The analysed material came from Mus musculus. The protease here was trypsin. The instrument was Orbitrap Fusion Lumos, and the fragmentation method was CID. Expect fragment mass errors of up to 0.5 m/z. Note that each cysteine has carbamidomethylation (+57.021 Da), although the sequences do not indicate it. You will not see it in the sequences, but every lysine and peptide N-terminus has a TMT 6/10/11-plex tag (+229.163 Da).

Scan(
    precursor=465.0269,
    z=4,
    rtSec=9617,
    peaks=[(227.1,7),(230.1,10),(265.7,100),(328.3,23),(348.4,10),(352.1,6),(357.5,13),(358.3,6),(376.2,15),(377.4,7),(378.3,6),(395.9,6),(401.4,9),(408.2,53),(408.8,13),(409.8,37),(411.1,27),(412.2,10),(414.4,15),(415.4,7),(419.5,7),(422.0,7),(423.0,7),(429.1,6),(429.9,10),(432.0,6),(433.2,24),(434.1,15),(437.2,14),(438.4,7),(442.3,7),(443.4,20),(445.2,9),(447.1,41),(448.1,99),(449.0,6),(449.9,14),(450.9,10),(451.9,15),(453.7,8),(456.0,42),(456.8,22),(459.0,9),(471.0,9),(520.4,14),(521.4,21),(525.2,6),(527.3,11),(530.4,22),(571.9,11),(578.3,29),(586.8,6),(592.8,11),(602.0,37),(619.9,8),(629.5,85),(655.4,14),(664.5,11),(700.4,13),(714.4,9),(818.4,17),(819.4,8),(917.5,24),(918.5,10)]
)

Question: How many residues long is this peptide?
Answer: 13 residues in total.

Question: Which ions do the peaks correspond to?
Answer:
mz,ion
376.2,y1
433.2,y2
530.4,y3
265.7,y3²⁺
714.4,y5
471.0,y7²⁺
520.4,y8²⁺
602.0,y9²⁺
527.3,b3
655.4,b4
818.4,b5
409.8,b5²⁺
917.5,b6
664.5,b10²⁺
358.3,y1-H2O
819.4,b5 isotope
918.5,b6 isotope

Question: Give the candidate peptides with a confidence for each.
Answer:
1) LALQYVPEPSPGK - 99%

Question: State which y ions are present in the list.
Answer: y1, y2, y3, y5, y7, y8 and y9.

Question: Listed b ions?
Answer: b3, b4, b5, b6 and b10.

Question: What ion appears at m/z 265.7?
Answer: At m/z 265.7 the ion is y3²⁺, which denotes the last 3 residues (PGK), charge 2+.

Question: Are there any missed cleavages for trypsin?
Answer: Zero.